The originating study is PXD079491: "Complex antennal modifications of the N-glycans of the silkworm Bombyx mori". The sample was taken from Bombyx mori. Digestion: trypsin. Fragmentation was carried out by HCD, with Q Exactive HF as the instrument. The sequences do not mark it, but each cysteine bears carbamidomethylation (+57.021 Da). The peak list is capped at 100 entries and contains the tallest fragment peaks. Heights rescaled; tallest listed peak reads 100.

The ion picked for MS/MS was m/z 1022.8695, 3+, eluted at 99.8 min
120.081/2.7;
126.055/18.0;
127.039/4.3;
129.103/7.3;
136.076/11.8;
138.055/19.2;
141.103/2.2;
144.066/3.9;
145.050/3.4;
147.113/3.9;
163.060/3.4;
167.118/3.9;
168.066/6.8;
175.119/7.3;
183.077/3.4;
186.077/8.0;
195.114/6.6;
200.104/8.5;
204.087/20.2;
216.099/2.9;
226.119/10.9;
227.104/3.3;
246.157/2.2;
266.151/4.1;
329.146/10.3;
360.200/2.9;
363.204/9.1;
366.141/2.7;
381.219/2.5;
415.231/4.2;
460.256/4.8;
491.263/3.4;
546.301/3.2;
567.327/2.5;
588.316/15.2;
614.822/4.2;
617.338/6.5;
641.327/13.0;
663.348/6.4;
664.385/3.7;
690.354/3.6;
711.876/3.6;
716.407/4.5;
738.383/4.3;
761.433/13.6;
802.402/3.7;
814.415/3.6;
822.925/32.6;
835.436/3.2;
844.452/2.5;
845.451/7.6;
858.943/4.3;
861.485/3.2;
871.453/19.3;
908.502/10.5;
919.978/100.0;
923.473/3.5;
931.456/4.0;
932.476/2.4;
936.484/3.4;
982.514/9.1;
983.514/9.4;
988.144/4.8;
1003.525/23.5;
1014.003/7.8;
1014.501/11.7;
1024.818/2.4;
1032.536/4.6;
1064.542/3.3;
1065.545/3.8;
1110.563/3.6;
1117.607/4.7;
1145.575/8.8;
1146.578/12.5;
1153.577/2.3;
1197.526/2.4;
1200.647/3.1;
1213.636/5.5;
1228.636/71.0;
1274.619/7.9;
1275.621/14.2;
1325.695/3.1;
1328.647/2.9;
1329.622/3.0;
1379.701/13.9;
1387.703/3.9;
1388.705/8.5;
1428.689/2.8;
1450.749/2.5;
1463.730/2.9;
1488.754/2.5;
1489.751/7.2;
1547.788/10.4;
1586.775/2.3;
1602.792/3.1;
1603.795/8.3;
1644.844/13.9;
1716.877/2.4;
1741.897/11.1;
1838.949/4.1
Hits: {"KASGAPEPPPAPQPPPPAPTASDFPPPPTPR": "99%"}
Modifications: none | Formula: C141H212N36O41 | Monoisotopic mass: 3065.5611 Da | Precursor mass error: +8.3 ppm | Measured neutral mass: 3065.587 Da | Order not shown by the fragments: K1-A5, P6-E7, P10-A11, P12-Q13, P19-A21, S22-D23, P27-P30
Annotated peaks: F immonium = 120.081, int. PP-CO = 167.118, y1 = 175.119, int. PP = 195.114, int. ASG = 216.099, int. PQ = 226.119, int. PE = 227.104, int. PPA = 266.151, int. PPPA = 363.204, y7^2 = 381.219, b5 = 415.231, int. PPPAP = 460.256, int. PPAPQ = 491.263, y5 = 567.327, int. PPPAPQ = 588.316, b13^2 = 614.822, b7 = 641.327, b14^2 = 663.348, y6 = 664.385, y13^2 = 690.354, b15^2 = 711.876, b8 = 738.383, y7 = 761.433, y16-NH3^2 = 814.415, y16^2 = 822.925, b9 = 835.436, b18^2 = 844.452, y17^2 = 871.453, y8 = 908.502, y18^2 = 919.978, b11 = 1003.525, y20^2 = 1032.536, y10 = 1110.563, b24^2 = 1153.577, a13 = 1200.647, y24^2 = 1213.636, b13 = 1228.636, b14 = 1325.695, y13 = 1379.701, y14 = 1450.749, y15 = 1547.788, y16 = 1644.844, y17 = 1741.897, y18 = 1838.949